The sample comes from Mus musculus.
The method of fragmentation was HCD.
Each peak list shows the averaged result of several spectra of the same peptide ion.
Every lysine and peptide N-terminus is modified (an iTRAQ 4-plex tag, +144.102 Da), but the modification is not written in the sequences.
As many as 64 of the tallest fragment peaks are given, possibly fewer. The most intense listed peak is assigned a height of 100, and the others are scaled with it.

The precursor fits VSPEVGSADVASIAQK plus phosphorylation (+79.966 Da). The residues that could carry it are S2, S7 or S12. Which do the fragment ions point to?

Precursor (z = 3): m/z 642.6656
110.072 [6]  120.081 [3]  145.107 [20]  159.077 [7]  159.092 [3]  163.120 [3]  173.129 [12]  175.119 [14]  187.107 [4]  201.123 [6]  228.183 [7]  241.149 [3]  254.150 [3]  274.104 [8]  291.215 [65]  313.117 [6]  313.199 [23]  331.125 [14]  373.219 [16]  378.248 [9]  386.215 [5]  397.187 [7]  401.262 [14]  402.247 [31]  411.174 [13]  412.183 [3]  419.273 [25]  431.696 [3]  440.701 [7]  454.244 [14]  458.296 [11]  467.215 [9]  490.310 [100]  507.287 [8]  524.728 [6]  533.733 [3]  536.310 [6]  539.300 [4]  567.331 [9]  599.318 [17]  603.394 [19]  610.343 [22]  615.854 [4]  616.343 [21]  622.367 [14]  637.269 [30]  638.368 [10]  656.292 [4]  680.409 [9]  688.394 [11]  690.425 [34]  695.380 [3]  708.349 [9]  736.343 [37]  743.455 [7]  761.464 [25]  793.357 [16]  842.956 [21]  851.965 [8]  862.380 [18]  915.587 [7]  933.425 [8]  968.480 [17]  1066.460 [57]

VS[Phospho]PEVGSADVASIAQK, modified at S2. Localization to S2 is in line with b4 at 637.269, b5 at 736.343 and b6 at 793.357; localization to S7 is not. Judged by y5 at 690.425, b5 at 736.343 and b9 at 1066.460, the fit is to S2 and not to S12.

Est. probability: 0.99
Matched peaks:
291.215,y1
419.273,y2
490.310,y3
603.394,y4
690.425,y5
761.464,y6
411.174,b2
637.269,b4
736.343,b5
793.357,b6
1066.460,b9
401.262,y2-H2O
402.247,y2-NH3
743.455,y6-H2O
313.199,b2-H3PO4
539.300,b4-H3PO4
638.368,b5-H3PO4
695.380,b6-H3PO4
862.380,b7-H2O
933.425,b8-H2O
968.480,b9-H3PO4
708.349,a5
159.077,internal-SA
173.129,internal-SI-CO
201.123,internal-SI
274.104,internal-SAD
331.125,internal-GSAD
145.107,intact tag
412.183,b2 iso1